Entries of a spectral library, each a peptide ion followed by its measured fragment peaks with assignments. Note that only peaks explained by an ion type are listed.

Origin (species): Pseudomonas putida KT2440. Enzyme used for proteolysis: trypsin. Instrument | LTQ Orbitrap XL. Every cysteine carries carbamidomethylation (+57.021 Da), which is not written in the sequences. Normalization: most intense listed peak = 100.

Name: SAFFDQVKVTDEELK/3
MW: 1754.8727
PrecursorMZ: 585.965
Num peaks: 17
129.102 23 y1-H2O+
130.086 3 y1-NH3+
131.082 100 a2+
147.113 17 y1+
159.077 39 b2+
260.197 21 y2+
267.149 20 int. FF-CO
295.145 6 int. FF
391.162 6 int. FDQ
518.285 7 y4+
652.342 33 y11++
725.874 57 y12++
734.358 13 y6+
799.410 58 y13++
833.429 19 y7+
961.518 20 y8+
1060.587 3 y9+
Certainty: 0.99